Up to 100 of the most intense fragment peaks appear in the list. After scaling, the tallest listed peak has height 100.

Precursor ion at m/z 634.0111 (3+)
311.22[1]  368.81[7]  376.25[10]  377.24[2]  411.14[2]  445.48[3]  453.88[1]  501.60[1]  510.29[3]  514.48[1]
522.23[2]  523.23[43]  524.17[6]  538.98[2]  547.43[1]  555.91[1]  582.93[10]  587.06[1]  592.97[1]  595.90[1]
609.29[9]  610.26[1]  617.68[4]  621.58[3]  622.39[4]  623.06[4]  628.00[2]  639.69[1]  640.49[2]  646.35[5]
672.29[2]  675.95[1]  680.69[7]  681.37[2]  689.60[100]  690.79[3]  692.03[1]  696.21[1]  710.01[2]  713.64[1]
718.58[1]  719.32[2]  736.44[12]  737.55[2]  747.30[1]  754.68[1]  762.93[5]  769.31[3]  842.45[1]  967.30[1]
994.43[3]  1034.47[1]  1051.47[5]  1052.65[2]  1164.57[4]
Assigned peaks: 368.81: y4^2 | 376.25: y1 | 377.24: y1 isotope | 523.23: y2 | 524.17: y2 isotope | 582.93: b11^2 | 609.29: b5 | 610.26: b5 isotope | 622.39: y3 | 646.35: y10^2 | 689.60: b13^2 | 719.32: y4-17 | 736.44: y4 | 737.55: y4 isotope | 762.93: b14^2 | 994.43: b9 | 1051.47: b10 | 1052.65: b10 isotope | 1164.57: b11
ID: C[Carbamidomethyl]SYVVTNGLGINVFK[TMT6plex] 99%
Elemental formula: C83[13C]4H139N20[15N]O24S; Calculated mass: 1899.0127 Da; Share of listed intensity explained: 78%; Bonds covered: 7 of 14; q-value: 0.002; Source protein: Nicotinamide phosphoribosyltransferase (NAMPT, P43490); Location: 401-415; Taxon: Homo sapiens

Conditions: Source organism: Homo sapiens. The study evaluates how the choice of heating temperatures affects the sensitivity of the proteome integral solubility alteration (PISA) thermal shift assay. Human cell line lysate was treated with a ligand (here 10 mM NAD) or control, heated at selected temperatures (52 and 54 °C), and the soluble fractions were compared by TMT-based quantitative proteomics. Lysates reduced (TCEP), alkylated (iodoacetamide), SP3 on-bead Lys-C/trypsin digestion, TMT labelling, pooling, high-pH reversed-phase fractionation into 24 fractions; LC-MS/MS with FAIMS on Orbitrap Fusion. Experimental condition: material: cell line lysate. Digestion enzyme: trypsin. Note that the data were acquired on Orbitrap Fusion with CID fragmentation. Fragment m/z values are accurate only to about 0.5.